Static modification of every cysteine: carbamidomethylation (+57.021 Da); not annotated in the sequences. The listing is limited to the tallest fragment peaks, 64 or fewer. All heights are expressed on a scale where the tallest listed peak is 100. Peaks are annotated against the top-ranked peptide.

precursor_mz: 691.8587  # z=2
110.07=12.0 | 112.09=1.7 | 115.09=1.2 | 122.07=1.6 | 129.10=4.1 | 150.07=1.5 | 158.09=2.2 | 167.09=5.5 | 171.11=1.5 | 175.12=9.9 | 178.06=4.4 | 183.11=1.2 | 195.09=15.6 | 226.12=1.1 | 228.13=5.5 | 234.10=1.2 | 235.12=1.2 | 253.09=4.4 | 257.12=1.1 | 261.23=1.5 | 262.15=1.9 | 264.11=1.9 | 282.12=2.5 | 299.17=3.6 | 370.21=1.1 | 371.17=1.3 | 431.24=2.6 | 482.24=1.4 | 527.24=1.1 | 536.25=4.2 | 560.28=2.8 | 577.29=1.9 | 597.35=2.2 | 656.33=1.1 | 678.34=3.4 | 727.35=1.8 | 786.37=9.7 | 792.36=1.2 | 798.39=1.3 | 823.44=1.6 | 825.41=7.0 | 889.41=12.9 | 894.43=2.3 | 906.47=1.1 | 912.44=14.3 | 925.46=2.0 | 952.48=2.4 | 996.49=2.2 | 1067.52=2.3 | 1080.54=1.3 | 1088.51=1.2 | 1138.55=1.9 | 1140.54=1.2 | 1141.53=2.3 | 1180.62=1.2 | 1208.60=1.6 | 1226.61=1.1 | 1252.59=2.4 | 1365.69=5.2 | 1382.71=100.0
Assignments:
175.12	y1
431.24	y3
560.28	y4
786.37	y6
228.13	b2
299.17	b3
370.21	b4
597.35	b6
823.44	b8
952.48	b9
1080.54	b10
1208.60	b11
158.09	y1-NH3
996.49	y8-NH3
1067.52	y9-NH3
1138.55	y10-NH3
1252.59	y11-NH3
1382.71	prec
112.09	immonium R-NH3
Best match: INAAARPEEQQR
P(correct): 99%
Modifications: none; Formula: C56H95N21O20; Calculated monoisotopic mass: 1381.7062 Da; Precursor error: -2.4 ppm; Cleavages seen: 8 of 11; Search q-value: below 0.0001; Measured neutral mass: 1381.703 Da; Order not shown by the fragments: I1-N2, A5-R6, P7-E8

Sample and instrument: Source species: Schistosoma mansoni. Sample conditions: material: male head; time: adult, 45 days after mouse infection; sex: male. Digestion of the proteins employed trypsin.